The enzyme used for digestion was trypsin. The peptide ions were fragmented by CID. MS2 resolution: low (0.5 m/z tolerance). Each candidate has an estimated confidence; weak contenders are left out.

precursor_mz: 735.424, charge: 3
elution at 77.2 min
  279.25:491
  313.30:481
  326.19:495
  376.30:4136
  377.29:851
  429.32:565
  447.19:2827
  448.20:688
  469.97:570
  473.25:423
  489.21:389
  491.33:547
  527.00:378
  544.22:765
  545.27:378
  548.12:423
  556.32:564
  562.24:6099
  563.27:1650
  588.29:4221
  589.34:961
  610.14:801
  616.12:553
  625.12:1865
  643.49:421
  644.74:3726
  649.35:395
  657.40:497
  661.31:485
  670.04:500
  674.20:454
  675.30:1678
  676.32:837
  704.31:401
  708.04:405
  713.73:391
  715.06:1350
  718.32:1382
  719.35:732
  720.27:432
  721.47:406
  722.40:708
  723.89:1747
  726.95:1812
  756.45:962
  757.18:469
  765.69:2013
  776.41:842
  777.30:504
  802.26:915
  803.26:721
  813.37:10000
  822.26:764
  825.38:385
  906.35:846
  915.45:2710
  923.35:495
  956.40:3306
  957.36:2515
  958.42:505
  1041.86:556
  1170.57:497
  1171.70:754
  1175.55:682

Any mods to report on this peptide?
Yes. Modification entry: a TMT 6/10/11-plex tag on the N-terminus and a TMT 6/10/11-plex tag on K17.

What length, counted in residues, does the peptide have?
17 residues.

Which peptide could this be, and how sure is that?
(+229.16)-TTGVPASLPVEFTIDAK(+229.16)
Probability: 99%

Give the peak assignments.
{"376.30": "y1", "447.19": "y2", "562.24": "y3", "675.30": "y4", "776.41": "y5", "625.12": "y9++", "489.21": "b3", "588.29": "b4", "956.40": "b8", "715.06": "b12++", "765.69": "b13++", "915.45": "b16++", "429.32": "y2-H2O", "544.22": "y3-H2O", "825.38": "b7-H2O", "813.37": "b14-H2O++", "756.45": "b6 or b13-H2O++", "377.29": "y1 isotope", "448.20": "y2 isotope", "563.27": "y3 isotope", "589.34": "b4 isotope", "676.32": "y4 isotope", "777.30": "y5 isotope", "957.36": "b8 isotope"}

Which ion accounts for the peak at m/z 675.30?
Ion y4 is the peak at m/z 675.30: the last 4 residues (IDAK), charge 1+.

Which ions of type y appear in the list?
y1, y2, y3, y4, y5 and y9.

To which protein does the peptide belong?
Filamin-A (FLNA, P21333), residues 1557 to 1573.